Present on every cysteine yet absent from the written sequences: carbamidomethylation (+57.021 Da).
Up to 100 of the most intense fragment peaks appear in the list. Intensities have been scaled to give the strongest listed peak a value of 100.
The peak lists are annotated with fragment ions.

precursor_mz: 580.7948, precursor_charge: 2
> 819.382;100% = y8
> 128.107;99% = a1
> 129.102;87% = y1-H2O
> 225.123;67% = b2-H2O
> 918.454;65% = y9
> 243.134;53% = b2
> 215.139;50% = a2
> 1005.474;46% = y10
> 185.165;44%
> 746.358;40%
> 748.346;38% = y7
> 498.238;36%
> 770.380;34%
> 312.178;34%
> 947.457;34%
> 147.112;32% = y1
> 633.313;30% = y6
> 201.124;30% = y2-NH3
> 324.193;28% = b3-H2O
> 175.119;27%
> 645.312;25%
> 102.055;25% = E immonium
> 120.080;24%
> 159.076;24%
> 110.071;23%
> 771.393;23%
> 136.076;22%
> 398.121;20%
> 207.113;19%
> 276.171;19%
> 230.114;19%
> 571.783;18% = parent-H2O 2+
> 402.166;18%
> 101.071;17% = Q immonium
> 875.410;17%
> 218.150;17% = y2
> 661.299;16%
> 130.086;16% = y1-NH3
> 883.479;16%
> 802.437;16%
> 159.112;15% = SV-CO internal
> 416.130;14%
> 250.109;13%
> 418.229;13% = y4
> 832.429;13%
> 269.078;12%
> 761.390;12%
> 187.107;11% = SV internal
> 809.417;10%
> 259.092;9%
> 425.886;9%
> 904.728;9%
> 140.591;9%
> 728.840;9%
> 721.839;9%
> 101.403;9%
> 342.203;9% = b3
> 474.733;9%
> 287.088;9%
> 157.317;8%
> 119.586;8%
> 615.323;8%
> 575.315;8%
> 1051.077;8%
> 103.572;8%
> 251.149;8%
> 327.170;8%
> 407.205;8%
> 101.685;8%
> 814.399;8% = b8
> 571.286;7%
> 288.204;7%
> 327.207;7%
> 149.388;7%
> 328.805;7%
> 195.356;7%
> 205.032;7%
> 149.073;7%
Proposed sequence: (+42.01)-LSVADSQAEAK (confident, 99%)
Calculated monoisotopic mass: 1159.5721 Da
Precursor error: +2.6 ppm
Protein match: Stalled ribosome sensor GCN1 (GCN1, Q92616)
Position in protein: 499-509
Protein's organism: Homo sapiens
Measured neutral mass: 1159.575 Da

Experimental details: Sample: Homo sapiens. Cleavage enzyme: trypsin. The peptide ions were fragmented by HCD.